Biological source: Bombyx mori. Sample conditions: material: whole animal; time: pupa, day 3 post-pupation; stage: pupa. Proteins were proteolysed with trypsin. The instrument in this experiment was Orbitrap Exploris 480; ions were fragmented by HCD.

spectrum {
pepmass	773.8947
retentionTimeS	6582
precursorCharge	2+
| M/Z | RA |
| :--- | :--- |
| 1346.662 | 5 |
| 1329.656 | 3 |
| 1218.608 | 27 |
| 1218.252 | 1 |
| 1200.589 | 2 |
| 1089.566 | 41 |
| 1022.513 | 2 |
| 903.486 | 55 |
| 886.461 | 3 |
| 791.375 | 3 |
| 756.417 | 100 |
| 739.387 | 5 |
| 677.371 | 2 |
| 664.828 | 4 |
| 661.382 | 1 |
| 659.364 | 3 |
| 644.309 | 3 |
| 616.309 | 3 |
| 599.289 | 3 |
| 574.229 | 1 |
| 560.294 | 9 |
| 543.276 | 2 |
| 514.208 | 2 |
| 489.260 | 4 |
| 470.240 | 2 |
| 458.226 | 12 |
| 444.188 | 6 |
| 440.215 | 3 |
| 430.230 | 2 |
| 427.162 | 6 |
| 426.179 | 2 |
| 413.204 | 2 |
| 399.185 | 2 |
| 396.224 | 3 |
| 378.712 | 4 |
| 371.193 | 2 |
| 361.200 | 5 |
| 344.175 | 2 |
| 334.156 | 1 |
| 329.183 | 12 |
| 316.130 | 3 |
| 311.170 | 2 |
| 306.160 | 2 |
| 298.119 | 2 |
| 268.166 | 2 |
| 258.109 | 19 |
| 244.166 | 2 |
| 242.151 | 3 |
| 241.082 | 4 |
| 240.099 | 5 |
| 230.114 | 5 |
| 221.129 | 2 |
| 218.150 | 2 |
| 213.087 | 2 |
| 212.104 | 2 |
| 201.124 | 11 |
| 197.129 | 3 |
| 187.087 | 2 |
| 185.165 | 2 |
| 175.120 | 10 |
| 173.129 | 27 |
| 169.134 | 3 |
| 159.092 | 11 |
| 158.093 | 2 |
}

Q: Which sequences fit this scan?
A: SLQEWFPVAQWR
Reliability: firm, 99%

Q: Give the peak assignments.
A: 175.120 is y1 | 361.200 is y2 | 489.260 is y3 | 560.294 is y4 | 659.364 is y5 | 756.417 is y6 | 378.712 is y6(2+) | 903.486 is y7 | 1089.566 is y8 | 1218.608 is y9 | 1346.662 is y10 | 201.124 is b2 | 329.183 is b3 | 458.226 is b4 | 644.309 is b5 | 791.375 is b6 | 158.093 is y1-17 | 344.175 is y2-17 | 739.387 is y6-17 | 886.461 is y7-17 | 1200.589 is y9-18 | 664.828 is y10-18(2+) | 311.170 is b3-18 | 440.215 is b4-18 | 173.129 is a2 | 430.230 is a4 | 616.309 is a5 | 169.134 is PV-28 internal | 197.129 is PV internal | 230.114 is QE-28 internal | 240.099 is QE-18 internal | 242.151 is LQ internal | 258.109 is QE internal | 268.166 is PVA internal | 298.119 is EW-18 internal | 306.160 is WF-28 internal | 316.130 is EW internal | 334.156 is WF internal | 371.193 is LQE internal | 396.224 is PVAQ internal | 426.179 is QEW-18 internal | 444.188 is QEW internal | 159.092 is immonium W

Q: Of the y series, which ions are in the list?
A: y1, y2, y3, y4, y5, y6, y7, y8, y9 and y10.

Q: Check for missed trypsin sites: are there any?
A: Zero missed sites.

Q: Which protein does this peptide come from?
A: Cyclin-Q (101735856, A0A8R1WER1), residues 151 to 162.

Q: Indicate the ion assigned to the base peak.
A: At m/z 756.417: y6, corresponding to the last 6 residues (PVAQWR), charge 1+.